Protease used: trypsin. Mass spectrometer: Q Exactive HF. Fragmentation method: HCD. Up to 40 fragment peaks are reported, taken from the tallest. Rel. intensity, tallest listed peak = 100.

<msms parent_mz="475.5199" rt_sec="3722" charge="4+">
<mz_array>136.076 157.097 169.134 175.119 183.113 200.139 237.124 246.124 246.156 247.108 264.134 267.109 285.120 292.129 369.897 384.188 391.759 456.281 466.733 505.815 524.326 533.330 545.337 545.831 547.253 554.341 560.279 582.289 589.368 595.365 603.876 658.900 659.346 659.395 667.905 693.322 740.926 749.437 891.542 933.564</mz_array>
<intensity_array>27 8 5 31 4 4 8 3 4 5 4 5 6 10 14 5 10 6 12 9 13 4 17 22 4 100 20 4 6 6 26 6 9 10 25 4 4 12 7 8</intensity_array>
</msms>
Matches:
1) VGGSTYQVPVEVRPVRR, 99%
Formula: C83H139N27O24
Error: +1.0 ppm
Bonds covered: 9 of 16
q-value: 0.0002
Measured neutral mass: 1898.050 Da
Fragment ions: y1 +R = 175.12; y6++ = 391.76; y7++ +E = 456.28; y8++ +V = 505.82; y9++ +P = 554.34; y9+++ = 369.90; y10++ +V = 603.88; y11++ +Q = 667.91; y12++ +Y = 749.44; b2 +VG = 157.10; b7 = 693.32; y9-H2O++ = 545.34; y9-NH3++ = 545.83; y10-NH3++ = 595.37; y11-H2O++ = 658.90; y11-NH3++ = 659.40; y12-NH3++ = 740.93; b5-H2O = 384.19; b6-H2O = 547.25; internal YQ-CO = 264.13; internal YQ = 292.13; immonium Y = 136.08